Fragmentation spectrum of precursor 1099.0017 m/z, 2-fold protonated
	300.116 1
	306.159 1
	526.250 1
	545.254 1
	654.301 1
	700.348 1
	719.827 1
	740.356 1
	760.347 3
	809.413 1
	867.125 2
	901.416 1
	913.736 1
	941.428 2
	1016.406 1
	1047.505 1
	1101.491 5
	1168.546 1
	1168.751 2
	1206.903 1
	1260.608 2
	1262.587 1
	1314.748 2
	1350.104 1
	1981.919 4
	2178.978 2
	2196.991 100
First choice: SQTNLTDC(cam)PFHDQPHLMR - low
Fragment assignments:
306.159 y2
1981.919 y16
760.347 b7
1260.608 y10-NH3
300.116 b3-NH3
2196.991 prec

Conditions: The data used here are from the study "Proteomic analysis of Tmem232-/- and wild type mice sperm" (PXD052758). Sample source (organism): Mus musculus. Experimental condition: material: sperm from caudal epididymis; time: 8 weeks old; multiplexed genotypes: Tmem232 knockout and wild type. The protein sample was treated with trypsin for digestion. Instrument: timsTOF Pro. Processing: isotope clusters collapsed and converted to charge 1; other peaks left as measured.